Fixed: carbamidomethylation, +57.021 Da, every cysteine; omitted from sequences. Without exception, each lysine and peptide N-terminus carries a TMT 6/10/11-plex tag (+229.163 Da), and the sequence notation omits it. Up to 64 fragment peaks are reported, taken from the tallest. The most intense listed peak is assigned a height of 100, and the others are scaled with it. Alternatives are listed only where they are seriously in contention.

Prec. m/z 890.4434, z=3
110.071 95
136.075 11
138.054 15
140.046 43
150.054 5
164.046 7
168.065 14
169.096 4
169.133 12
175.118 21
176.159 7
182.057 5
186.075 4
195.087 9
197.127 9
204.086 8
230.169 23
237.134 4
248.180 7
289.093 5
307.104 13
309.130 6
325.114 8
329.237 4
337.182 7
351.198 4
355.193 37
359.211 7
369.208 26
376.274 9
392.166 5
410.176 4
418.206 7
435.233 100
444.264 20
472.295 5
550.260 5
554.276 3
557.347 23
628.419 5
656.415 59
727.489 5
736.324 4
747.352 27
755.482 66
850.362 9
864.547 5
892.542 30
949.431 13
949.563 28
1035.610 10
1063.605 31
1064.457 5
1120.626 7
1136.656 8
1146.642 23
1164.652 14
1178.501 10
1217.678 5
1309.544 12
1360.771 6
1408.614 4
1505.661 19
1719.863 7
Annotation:
* 175.118 = y1 +R
* 435.233 = y3 +PY
* 550.260 = y4 +D
* 736.324 = y6 +GE
* 850.362 = y7 +N
* 949.431 = y8 +V
* 1064.457 = y9 +D
* 1178.501 = y10 +N
* 1309.544 = y11 +M
* 1408.614 = y12 +V
* 1505.661 = y13 +P
* 329.237 = b1 +V
* 444.264 = b2 +D
* 557.347 = b3 +L
* 656.415 = b4 +V
* 755.482 = b5 +V
* 892.542 = b6 +H
* 949.563 = b7 +G
* 1063.605 = b8 +N
* 1164.652 = b9 +T
* 1360.771 = b11 +PV
* 418.206 = y3-NH3
* 1146.642 = b9-H2O
* 628.419 = a4
* 727.489 = a5
* 864.547 = a6
* 1035.610 = a8
* 1136.656 = a9
* 169.133 = int(PV-CO)
* 195.087 = int(HG)
* 197.127 = int(PV)
* 237.134 = int(VH)
* 309.130 = int(HGN)
* 410.176 = int(HGNT)
* 110.071 = imm H
* 136.075 = imm Y
* 230.169 = whole tag
Peptide matches:
1. VDLVVHGNTPVMNDVNGEDPYR | 99%
Intensity explained: 71%; Bonds covered: 19 of 21; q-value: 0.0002; Protein's organism: Nematostella vectensis; Order not shown by the fragments: G17-E18, P20-Y21

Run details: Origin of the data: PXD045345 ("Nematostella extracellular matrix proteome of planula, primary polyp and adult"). Source species: Nematostella vectensis. The sample: material: decellularized mesoglea (extracellular matrix). Proteolytic enzyme: trypsin. The measurements were made on Q Exactive.